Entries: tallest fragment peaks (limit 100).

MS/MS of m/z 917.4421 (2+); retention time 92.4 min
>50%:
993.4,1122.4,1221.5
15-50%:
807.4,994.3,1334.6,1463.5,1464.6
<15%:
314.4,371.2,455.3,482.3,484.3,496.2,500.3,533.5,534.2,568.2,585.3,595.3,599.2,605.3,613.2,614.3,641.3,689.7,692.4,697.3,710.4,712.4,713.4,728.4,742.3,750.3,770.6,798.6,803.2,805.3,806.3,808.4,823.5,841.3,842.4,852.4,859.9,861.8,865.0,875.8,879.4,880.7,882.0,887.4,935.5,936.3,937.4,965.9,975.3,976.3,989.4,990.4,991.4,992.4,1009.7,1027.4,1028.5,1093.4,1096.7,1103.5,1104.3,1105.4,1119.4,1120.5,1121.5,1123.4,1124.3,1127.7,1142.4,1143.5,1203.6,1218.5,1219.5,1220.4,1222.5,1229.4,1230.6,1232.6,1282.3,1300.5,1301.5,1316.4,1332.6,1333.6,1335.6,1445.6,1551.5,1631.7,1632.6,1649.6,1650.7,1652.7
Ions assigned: 534.2 = y4+; 605.3 = y5+ +A; 692.4 = y6+ +S; 807.4 = y7+ +D; 936.3 = y8+ +E; 993.4 = y9+ +G; 1122.4 = y10+ +E; 1221.5 = y11+ +V; 1334.6 = y12+ +I; 500.3 = b5+; 613.2 = b6+ +I; 712.4 = b7+ +V; 841.3 = b8+ +E; 1027.4 = b10+ +GE; 1142.4 = b11+ +D; 1229.4 = b12+ +S; 1300.5 = b13+ +A; 1649.6 = b16+ +YSV; 975.3 = y9-H2O+; 1104.3 = y10-H2O+; 1203.6 = y11-H2O+; 595.3 = b6-H2O+; 1631.7 = b16-H2O+; 585.3 = a6+; 1463.5 = y13+ or b14+; 614.3 = b6+ isotope; 713.4 = b7+ isotope; 808.4 = y7+ isotope; 842.4 = b8+ isotope; 937.4 = y8+ isotope; 994.3 = y9+ isotope; 1123.4 = y10+ isotope; 1143.5 = b11+ isotope; 1222.5 = y11+ isotope; 1230.6 = b12+ isotope; 1301.5 = b13+ isotope; 1335.6 = y12+ isotope; 1632.6 = b16-H2O+ isotope; 1650.7 = b16+ isotope
Rank 1: VEAAEIVEGEDSAYSVR[Label:13C(6)15N(4)]
Assignment confidence: confident
Mods: a heavy SILAC label on R17
Molecular formula: C71[13C]6H122N16[15N]4O31
Monoisotopic mass: 1832.8668 Da
Matched intensity: 68%
Backbone bonds with an ion: 10 of 16
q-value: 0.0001
Organism: Homo sapiens
Precursor neutral mass: 1832.870 Da
Order not fixed by the main ion series: V1-E5, Y14-V16

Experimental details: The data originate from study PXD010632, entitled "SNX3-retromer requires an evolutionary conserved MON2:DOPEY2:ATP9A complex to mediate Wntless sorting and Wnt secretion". Species of origin: Homo sapiens. Experimental condition: strain: RPE-1; material: cell lysate; extract: GFP nanotrap immunoprecipitation; silac channels: GFP (light), GFP-SNX3 (medium), GFP-SNX12 (heavy). Proteins were cut into peptides with trypsin. Tandem mass spectra were obtained on LTQ Orbitrap Velos by means of CID fragmentation. Fragments were measured at unit resolution, so match them within 0.5 m/z.